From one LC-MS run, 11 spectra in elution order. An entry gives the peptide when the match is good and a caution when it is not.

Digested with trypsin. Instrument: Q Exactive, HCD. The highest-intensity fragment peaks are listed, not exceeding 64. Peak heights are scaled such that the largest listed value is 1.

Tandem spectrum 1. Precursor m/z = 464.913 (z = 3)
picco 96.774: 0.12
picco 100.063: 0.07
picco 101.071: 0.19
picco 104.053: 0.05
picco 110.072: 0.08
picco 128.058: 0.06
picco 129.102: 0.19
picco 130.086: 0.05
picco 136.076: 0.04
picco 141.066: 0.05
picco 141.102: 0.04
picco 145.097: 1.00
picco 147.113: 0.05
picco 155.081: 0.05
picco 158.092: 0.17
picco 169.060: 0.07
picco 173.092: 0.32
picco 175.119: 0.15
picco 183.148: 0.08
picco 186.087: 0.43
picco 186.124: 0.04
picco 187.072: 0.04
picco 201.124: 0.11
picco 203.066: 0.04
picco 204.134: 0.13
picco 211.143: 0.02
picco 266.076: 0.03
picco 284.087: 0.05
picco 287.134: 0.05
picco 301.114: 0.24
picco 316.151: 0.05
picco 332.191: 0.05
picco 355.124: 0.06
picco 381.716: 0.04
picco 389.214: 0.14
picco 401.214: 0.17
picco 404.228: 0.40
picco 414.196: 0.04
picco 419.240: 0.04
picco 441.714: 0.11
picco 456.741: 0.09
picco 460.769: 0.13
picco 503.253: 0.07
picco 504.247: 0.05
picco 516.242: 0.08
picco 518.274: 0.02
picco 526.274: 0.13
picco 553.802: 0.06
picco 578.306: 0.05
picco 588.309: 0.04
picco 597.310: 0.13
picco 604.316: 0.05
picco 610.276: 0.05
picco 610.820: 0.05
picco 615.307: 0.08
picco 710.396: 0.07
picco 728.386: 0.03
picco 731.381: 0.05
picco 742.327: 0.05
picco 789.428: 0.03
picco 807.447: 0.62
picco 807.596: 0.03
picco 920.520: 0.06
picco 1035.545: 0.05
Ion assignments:
- y1+ +K, 147.113
- y3+ +GQ, 332.191
- y4+ +H[+57.0215], 526.274
- y5+ +A, 597.310
- y6+ +L, 710.396
- y7+ +P, 807.447
- y7++, 404.228
- y8+ +L, 920.520
- y8++, 460.769
- y9+ +D, 1035.545
- y9++, 518.274
- y10++ +A, 553.802
- y11++ +N, 610.820
- b2+ +TA, 173.092
- b3+ +N, 287.134
- y1-H2O+, 129.102
- y1-NH3+, 130.086
- b2-H2O+, 155.081
- b12-NH3++, 615.307
- a2+, 145.097
- int(AN-CO), 158.092
- int(LP-CO), 183.148
- int(AN), 186.087
- int(AD), 187.072
- int(LP), 211.143
- int(NAD), 301.114
- int(NADL), 414.196
- Imm-Q, 101.071
- Imm-H, 110.072
Possible identities:
* TANADLPLAH[+57.0215]GQK (40%)

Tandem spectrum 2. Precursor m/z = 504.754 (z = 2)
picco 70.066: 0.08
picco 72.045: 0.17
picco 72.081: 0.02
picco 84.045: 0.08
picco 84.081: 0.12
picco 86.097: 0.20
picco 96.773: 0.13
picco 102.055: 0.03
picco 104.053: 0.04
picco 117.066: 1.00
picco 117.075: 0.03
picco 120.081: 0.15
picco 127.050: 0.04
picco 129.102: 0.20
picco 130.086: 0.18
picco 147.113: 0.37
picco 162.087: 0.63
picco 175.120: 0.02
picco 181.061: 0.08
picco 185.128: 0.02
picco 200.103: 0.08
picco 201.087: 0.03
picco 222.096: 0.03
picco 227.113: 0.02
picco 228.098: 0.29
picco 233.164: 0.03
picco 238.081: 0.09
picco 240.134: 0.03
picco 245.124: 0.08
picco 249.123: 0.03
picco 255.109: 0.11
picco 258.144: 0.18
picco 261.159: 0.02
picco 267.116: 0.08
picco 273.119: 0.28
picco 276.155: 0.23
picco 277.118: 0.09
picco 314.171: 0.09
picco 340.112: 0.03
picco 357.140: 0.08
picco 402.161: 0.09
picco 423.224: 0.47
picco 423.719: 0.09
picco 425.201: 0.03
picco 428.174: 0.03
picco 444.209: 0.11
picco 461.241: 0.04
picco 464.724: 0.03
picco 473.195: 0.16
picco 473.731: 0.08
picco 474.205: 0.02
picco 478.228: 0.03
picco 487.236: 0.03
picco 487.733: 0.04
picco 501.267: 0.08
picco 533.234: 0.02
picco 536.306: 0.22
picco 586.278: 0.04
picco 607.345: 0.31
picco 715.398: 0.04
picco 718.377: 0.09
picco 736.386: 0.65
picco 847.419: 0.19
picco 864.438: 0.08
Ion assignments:
- y1+ +K, 147.113
- y2+ +E, 276.155
- y3+ +F, 423.224
- y4+ +I, 536.306
- y5+ +A, 607.345
- y6+ +E, 736.386
- y7+ +Q, 864.438
- b2+ +[+57.0215]-SQ, 273.119
- b3+ +E, 402.161
- b4+ +A, 473.195
- b5+ +I, 586.278
- y1-H2O+, 129.102
- y1-NH3+, 130.086
- y2-H2O+, 258.144
- y6-H2O+, 718.377
- y7-NH3+, 847.419
- y7-H2O++, 423.719
- b2-H2O+, 255.109
- a1+, 117.066
- a2+, 245.124
- int(AI), 185.128
- int(EA), 201.087
- int(IF-CO), 233.164
- int(FE-CO), 249.123
- int(IF), 261.159
- int(FE), 277.118
- int(EAI), 314.171
- int(EAIF), 461.241
- Imm-E-H2O, 84.045
- Imm-K-NH3, 84.081
- Imm-L/I, 86.097
- Imm-E, 102.055
- Imm-F, 120.081
Possible identities:
* [+57.0215]-SQEAIFEK (75%)

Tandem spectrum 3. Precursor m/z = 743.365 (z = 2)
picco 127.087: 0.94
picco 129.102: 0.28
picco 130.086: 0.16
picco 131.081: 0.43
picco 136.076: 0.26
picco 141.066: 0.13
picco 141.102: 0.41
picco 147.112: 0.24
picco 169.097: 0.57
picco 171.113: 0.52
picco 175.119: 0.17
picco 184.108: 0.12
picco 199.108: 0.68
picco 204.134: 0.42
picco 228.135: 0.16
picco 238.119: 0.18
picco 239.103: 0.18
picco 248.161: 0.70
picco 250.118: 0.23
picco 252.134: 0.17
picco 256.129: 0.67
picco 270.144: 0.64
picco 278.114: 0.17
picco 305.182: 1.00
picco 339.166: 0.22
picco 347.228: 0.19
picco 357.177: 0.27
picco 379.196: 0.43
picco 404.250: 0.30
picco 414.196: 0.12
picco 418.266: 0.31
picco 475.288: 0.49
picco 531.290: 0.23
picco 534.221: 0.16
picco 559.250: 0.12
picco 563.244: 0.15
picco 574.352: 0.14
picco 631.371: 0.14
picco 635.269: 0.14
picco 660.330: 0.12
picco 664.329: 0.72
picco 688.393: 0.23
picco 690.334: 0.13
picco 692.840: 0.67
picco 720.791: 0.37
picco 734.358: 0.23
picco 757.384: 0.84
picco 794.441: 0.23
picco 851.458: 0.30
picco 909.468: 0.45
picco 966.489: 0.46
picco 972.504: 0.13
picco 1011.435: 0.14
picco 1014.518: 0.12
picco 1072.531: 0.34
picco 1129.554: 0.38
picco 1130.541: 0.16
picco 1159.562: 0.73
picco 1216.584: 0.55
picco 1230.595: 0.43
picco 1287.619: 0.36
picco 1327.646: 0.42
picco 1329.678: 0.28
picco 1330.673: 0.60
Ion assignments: nothing assigned
Possible identities: unassigned

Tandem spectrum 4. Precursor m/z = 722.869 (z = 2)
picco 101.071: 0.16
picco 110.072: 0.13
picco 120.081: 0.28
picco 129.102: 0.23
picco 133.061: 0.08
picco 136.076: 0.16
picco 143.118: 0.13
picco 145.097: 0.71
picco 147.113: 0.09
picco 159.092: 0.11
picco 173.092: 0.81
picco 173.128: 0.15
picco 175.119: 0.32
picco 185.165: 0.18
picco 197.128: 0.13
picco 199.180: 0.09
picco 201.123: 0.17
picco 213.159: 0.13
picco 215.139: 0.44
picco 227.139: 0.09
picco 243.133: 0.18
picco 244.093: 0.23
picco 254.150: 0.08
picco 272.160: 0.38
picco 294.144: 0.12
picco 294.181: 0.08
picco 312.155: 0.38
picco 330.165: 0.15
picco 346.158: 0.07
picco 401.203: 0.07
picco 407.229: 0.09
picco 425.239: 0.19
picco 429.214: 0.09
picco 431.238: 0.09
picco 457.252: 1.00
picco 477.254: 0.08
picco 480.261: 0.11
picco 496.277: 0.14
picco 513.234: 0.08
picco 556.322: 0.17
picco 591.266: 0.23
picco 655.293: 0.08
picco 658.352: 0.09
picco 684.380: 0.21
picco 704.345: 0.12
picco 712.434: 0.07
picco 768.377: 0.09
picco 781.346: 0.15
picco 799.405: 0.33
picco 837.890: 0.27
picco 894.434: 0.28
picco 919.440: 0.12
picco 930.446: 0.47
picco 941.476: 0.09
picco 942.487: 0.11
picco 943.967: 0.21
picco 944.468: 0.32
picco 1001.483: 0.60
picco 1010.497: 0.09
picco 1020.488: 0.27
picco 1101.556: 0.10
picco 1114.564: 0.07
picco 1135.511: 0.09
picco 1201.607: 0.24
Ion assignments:
- y1+ +R, 175.119
- y4+ +PAN, 457.252
- y5+ +V, 556.322
- y6+ +Q, 684.380
- y7+ +D, 799.405
- y8+ +M, 930.446
- y9+ +A, 1001.483
- y10+ +I, 1114.564
- y11+ +S, 1201.607
- b2+ +EI, 243.133
- b3+ +S, 330.165
- b3-H2O+, 312.155
- b4-H2O+, 425.239
- b5-H2O+, 496.277
- a2+, 215.139
- int(SIA-H2O), 254.150
- int(SIA), 272.160
- Imm-Q, 101.071
Possible identities:
* EISIAMDQVPANR isolated at M+1 (99%)
Molecular formula: C60H102N18O21S
Calculated mass: 1442.7188 Da
Share of listed intensity explained: 42%

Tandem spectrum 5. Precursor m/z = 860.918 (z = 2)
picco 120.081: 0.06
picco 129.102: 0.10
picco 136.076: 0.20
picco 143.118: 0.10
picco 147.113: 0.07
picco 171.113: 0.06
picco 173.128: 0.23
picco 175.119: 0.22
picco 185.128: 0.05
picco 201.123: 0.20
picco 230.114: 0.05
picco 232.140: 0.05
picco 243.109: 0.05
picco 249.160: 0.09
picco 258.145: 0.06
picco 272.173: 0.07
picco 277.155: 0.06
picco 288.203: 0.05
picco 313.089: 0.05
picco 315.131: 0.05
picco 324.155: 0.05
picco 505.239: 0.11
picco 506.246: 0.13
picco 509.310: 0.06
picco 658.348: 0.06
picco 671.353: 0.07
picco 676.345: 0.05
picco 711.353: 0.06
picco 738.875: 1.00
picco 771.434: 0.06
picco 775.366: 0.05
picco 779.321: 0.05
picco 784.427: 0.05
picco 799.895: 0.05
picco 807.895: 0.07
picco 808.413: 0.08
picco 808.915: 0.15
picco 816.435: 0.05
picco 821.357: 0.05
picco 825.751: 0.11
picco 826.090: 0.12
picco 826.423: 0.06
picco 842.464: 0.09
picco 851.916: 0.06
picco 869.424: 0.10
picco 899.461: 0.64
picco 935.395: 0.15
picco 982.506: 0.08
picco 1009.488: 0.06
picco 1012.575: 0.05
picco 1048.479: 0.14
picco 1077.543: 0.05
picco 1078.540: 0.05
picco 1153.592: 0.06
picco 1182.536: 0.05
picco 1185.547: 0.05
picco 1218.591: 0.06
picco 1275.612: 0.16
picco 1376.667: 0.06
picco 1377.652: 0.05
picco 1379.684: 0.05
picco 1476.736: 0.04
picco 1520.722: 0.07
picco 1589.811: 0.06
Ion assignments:
- y1+ +K, 147.113
- y4+ +TEE, 506.246
- y7+ +S[+27.9949]AE, 821.357
- y8+ +N, 935.395
- y9+ +L, 1048.479
- y11+ +GL, 1218.591
- y12+ +G, 1275.612
- y13+ +T, 1376.667
- y15+ +GS, 1520.722
- b2+ +SI, 201.123
- b3+ +G, 258.145
- y1-H2O+, 129.102
- a2+, 173.128
- precursor-H2O++, 851.916
Possible identities:
* SIGSTGGLLNS[+27.9949]AETEEK (85%)
Molecular formula: C70H117N19O31
Calculated mass: 1719.8163 Da
Share of listed intensity explained: 24%

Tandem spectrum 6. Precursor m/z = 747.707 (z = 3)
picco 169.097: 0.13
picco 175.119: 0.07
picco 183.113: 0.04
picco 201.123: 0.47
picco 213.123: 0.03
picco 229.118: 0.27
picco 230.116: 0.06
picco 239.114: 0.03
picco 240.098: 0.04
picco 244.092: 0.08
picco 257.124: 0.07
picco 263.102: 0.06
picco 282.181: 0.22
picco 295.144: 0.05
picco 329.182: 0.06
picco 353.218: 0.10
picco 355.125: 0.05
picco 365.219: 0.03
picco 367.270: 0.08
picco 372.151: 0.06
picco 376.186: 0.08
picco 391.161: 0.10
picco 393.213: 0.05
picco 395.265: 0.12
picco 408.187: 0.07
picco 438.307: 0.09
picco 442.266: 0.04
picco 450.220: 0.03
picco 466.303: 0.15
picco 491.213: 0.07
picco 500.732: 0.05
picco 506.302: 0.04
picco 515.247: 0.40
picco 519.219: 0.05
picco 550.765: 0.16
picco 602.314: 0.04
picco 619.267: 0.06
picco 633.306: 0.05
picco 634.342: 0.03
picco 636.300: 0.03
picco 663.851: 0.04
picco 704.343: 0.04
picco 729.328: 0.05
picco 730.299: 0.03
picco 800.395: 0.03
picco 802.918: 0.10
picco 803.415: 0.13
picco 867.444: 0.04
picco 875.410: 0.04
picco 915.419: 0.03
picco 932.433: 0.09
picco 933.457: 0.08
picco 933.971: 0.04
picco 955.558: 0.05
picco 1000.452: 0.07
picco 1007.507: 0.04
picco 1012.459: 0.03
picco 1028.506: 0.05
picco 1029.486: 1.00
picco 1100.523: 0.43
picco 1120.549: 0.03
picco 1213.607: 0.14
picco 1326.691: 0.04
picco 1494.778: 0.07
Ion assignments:
- y1+ +R, 175.119
- y4+ +YTH[+57.0215], 633.306
- y5+ +A, 704.343
- y7+ +GN, 875.410
- y8+ +G, 932.433
- y9+ +P, 1029.486
- y9++, 515.247
- y10+ +A, 1100.523
- y10++, 550.765
- y11+ +I, 1213.607
- y12+ +L, 1326.691
- y12++, 663.851
- y14+ +PA, 1494.778
- y17++ +DQQ, 933.457
- b2+ +DL, 229.118
- b3+ +F, 376.186
- b4+ +D, 491.213
- b5+ +Q, 619.267
- b8+ +QPA, 915.419
- b9+ +L, 1028.506
- y9-NH3+, 1012.459
- y15-H2O++, 802.918
- y15-NH3++, 803.415
- y16-NH3++, 867.444
- b6-NH3+, 730.299
- a2+, 201.123
- int(PA), 169.097
- int(DQ), 244.092
- int(QQ), 257.124
- int(FD), 263.102
- int(PAL), 282.181
- int(DQQ), 372.151
- int(FDQ), 391.161
- int(PALI), 395.265
- int(PALIA), 466.303
- int(FDQQ), 519.219
Possible identities:
* DLFDQQPALIAPGGNAYTH[+57.0215]R (70%)

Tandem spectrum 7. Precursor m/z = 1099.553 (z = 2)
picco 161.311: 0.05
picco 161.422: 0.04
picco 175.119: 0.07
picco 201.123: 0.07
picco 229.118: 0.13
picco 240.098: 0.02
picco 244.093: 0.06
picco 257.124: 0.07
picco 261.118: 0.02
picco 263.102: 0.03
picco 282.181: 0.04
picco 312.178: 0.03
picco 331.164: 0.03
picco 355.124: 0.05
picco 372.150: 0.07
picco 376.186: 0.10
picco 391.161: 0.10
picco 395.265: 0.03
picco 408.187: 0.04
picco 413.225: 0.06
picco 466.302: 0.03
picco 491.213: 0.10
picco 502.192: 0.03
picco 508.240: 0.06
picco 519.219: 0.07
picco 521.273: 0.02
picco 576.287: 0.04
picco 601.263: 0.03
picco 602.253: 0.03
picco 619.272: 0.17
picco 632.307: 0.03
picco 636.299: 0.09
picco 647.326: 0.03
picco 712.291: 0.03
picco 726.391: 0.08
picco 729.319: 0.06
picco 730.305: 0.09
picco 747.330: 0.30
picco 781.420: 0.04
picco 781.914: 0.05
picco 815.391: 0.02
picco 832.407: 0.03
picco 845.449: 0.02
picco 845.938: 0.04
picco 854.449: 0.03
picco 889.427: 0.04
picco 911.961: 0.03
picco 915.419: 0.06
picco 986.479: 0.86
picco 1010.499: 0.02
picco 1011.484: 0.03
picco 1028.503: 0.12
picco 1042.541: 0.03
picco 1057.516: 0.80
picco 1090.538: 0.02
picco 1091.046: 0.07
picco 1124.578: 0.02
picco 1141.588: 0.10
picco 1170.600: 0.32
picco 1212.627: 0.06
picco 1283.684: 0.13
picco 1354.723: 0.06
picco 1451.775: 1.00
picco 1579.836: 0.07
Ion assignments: nothing assigned
Possible identities: no reliable match

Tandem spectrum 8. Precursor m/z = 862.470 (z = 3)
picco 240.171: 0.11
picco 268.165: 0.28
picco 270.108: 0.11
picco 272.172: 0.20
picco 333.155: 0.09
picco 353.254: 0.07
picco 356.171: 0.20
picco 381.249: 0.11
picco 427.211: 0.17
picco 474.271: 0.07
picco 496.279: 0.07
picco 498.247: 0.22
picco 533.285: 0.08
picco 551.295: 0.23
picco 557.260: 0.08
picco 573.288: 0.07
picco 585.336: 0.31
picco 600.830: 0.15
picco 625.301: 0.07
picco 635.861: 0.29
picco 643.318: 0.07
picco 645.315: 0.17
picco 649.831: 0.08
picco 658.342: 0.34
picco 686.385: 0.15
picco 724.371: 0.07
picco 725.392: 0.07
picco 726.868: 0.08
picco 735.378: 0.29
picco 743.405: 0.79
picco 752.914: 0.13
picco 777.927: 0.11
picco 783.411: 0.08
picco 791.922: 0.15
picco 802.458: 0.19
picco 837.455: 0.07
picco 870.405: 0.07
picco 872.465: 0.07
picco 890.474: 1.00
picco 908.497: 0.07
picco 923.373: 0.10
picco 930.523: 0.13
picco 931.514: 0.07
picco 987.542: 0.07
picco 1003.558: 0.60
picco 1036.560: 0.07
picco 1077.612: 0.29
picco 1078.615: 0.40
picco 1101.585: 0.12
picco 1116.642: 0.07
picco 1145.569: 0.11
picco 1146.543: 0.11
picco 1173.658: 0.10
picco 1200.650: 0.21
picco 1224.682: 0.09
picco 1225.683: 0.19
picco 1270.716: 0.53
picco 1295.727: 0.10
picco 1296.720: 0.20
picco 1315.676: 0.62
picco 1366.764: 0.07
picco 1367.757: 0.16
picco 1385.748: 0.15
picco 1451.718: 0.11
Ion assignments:
- y5+, 585.336
- y6+ +T, 686.385
- y7+ +G, 743.405
- y8+ +F, 890.474
- y9+ +L, 1003.558
- y10+ +L, 1116.642
- y11+ +G, 1173.658
- y12+ +P, 1270.716
- y12++, 635.861
- y13+ +D, 1385.748
- b4+, 533.285
- b7+ +LGV, 802.458
- b8+ +Q, 930.523
- b9+ +G, 987.542
- b10+ +N, 1101.585
- b10++, 551.295
- b11+ +V, 1200.650
- b11++, 600.830
- b12+ +D, 1315.676
- b12++, 658.342
- b14++ +PG, 735.378
- b15++ +L, 791.922
- y7-H2O+, 725.392
- y8-H2O+, 872.465
- b12-NH3++, 649.831
- b14-NH3++, 726.868
- b15-NH3++, 783.411
- int(PGL), 268.165
- int(DPG), 270.108
- int(PGLL), 381.249
Possible identities:
* LPQH[+57.0215]LGVQGNVDPGLLFGTPEAIR (40%)
* [+57.0215]-LPQHLGVQGNVDPGLLFGTPEAIR (10%)
Positional isomers that this scan does not fully resolve.

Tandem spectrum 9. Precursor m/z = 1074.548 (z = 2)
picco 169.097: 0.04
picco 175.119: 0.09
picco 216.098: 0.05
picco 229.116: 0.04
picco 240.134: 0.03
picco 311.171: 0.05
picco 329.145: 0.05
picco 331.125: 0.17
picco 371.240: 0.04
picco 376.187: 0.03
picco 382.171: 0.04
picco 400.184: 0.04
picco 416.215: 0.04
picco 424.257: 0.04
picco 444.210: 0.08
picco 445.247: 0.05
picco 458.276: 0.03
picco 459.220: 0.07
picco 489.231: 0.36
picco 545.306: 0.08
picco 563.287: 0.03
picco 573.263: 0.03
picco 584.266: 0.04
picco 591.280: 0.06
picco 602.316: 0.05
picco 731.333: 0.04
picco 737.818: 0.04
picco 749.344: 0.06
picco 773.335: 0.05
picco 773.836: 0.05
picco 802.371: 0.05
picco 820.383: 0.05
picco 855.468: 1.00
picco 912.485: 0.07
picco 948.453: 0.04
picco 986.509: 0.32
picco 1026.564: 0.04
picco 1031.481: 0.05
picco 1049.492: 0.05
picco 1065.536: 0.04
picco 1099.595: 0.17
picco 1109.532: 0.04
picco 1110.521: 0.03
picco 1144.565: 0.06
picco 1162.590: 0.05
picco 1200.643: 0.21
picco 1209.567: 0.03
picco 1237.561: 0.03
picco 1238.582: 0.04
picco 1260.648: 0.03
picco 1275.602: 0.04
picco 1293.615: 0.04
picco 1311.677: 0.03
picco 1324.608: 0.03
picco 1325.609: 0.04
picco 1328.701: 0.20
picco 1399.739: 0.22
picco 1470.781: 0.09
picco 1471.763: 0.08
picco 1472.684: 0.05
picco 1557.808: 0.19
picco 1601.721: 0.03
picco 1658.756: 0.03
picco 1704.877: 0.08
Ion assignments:
- y1+ +R, 175.119
- y3+ +PV, 371.240
- y4+ +S, 458.276
- y5+ +S, 545.306
- y9+, 855.468
- y10+ +M, 986.509
- y11+ +L, 1099.595
- y12+ +T, 1200.643
- y13+ +Q, 1328.701
- y14+ +A, 1399.739
- y15+ +A, 1470.781
- y13-NH3+, 1311.677
- b12-NH3+, 1275.602
- precursor-NH3++, 1065.536
- int(PGGV), 311.171
Possible identities:
* SEEIFAAAQTLMPGGVSSPVR isolated at M+1 (99%)
Molecular formula: C93H151N25O31S
Calculated mass: 2146.0729 Da
Share of listed intensity explained: 48%

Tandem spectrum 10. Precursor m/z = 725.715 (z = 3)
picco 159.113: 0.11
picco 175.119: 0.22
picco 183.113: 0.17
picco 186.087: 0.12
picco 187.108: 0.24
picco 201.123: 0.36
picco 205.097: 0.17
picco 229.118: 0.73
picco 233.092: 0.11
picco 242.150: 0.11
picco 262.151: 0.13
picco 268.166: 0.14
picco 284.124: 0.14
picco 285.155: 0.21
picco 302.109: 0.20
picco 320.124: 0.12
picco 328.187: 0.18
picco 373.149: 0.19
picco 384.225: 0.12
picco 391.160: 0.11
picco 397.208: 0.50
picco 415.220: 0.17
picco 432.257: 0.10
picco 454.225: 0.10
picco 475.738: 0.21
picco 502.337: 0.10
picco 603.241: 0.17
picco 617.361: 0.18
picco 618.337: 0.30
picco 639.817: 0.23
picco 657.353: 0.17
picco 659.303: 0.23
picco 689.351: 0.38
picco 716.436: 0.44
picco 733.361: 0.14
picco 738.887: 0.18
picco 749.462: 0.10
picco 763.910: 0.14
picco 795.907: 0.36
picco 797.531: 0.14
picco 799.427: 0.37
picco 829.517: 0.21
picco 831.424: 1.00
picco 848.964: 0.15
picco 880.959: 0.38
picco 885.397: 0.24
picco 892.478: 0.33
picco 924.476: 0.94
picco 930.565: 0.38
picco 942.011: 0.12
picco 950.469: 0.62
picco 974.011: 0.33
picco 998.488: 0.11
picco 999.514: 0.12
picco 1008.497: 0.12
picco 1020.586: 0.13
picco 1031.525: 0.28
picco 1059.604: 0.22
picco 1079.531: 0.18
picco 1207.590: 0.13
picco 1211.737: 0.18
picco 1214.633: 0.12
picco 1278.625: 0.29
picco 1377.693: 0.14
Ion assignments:
- y1+ +R, 175.119
- y6+, 733.361
- y8+ +M[+15.9949]K, 1008.497
- y9+ +A, 1079.531
- y10+ +Q, 1207.590
- y11+ +A, 1278.625
- y11++, 639.817
- y12+ +V, 1377.693
- y12++, 689.351
- y13++ +V, 738.887
- y14++ +N, 795.907
- y15++ +A, 831.424
- y16++ +V, 880.959
- y17++ +S, 924.476
- y18++ +V, 974.011
- y19++ +D, 1031.525
- b2+ +LD, 229.118
- b3+ +V, 328.187
- b4+ +S, 415.220
- y11-CH4SO+, 1214.633
- y12-CH4SO++, 657.353
- y14-CH4SO++, 763.910
- y15-CH4SO++, 799.427
- y16-CH4SO++, 848.964
- y17-CH4SO++, 892.478
- y18-CH4SO++, 942.011
- b4-H2O+, 397.208
- a2+, 201.123
- int(VS-CO), 159.113
- int(AN), 186.087
- int(VS), 187.108
- int(VAN), 285.155
- int(VANV), 384.225
Possible identities:
* LDVSVANVVAQAM[+15.9949]KE[+14.0157]WATGR (80%)

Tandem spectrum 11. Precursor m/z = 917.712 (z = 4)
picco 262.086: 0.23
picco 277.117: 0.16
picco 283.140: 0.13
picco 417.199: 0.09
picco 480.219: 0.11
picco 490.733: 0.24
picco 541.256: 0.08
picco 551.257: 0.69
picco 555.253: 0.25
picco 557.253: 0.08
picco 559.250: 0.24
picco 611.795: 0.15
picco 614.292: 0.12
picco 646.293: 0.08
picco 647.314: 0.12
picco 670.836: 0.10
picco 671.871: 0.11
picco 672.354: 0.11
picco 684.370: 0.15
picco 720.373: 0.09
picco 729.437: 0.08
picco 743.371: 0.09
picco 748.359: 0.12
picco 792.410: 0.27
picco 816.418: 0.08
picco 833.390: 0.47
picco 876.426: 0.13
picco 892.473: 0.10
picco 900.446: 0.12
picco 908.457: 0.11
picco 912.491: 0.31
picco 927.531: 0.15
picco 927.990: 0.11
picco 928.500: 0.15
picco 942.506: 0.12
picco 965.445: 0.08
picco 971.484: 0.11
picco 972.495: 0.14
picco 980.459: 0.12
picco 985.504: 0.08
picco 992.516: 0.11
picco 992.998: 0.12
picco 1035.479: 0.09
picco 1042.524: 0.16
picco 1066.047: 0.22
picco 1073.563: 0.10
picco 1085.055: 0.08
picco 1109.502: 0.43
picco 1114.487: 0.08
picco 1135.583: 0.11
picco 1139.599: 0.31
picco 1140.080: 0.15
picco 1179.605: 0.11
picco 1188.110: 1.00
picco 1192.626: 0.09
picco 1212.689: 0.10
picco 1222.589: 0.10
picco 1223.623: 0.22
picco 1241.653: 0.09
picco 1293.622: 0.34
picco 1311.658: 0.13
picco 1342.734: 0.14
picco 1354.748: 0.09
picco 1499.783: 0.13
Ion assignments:
- y10+, 1212.689
- y13+ +ATD, 1499.783
- y16++ +ANV, 892.473
- y17++ +A, 927.990
- y18++ +E, 992.516
- y19++ +F, 1066.047
- y21++ +PF, 1188.110
- y21+++, 792.410
- y22++ +A, 1223.623
- b4+, 480.219
- b5+ +A, 551.257
- b8+ +PGQ, 833.390
- b8++, 417.199
- b9+ +F, 980.459
- b9++, 490.733
- b10+ +E, 1109.502
- b10++, 555.253
- b11+ +L, 1222.589
- b11++, 611.795
- b12+ +A, 1293.622
- b12++, 647.314
- b19++, 1035.479
- y21-NH3++, 1179.605
- int(FE), 277.117
- int(PGQ), 283.140
- int(PGQFE), 559.250
- y17++ 13C, 928.500
Possible identities:
* HNEVAPGQFELAPFFEAANVATDHQQLTMTILK (45%)
* HNEVAPGQFEIAPFFEAANVASDHQQLIM[+15.9949]TVLK (45%)
Another sequence also explains some of the peaks.